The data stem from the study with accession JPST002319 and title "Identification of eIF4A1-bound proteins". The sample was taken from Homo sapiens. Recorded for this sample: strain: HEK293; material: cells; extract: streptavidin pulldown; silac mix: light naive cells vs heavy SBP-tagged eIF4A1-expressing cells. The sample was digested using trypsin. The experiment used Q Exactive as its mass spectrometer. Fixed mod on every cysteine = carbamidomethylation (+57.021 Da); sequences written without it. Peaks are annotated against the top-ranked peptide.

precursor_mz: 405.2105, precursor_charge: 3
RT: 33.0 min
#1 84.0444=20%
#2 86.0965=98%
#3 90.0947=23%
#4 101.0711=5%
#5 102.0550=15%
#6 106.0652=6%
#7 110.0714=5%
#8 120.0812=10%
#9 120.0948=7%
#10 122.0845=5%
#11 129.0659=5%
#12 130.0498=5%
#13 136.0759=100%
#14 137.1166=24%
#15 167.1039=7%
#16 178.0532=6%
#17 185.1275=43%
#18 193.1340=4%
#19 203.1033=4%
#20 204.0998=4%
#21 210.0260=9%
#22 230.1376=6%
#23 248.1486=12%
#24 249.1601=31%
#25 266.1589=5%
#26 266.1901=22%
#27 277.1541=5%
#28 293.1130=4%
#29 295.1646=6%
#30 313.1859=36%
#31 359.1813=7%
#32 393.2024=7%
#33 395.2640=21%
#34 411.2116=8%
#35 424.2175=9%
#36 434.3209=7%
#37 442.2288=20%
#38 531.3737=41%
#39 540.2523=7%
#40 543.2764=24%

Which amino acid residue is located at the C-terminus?
R, that is, arginine.

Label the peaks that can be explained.
m/z 84.0444: imm. E-18
m/z 86.0965: imm. L/I
m/z 101.0711: imm. Q
m/z 102.0550: a1
m/z 136.0759: imm. Y
m/z 185.1275: y1
m/z 248.1486: b2-18
m/z 266.1589: b2
m/z 293.1130: YE internal
m/z 313.1859: y2
m/z 393.2024: y6^2
m/z 411.2116: b3-18
m/z 424.2175: y3-18
m/z 442.2288: y3
m/z 540.2523: b4-18
m/z 543.2764: y4

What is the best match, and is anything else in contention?
1) EK[+8.0142]YEITEQR[+10.0083] - secure, 99%

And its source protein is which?
Large ribosomal subunit protein eL6 (RPL6, Q02878), residues 238 to 246.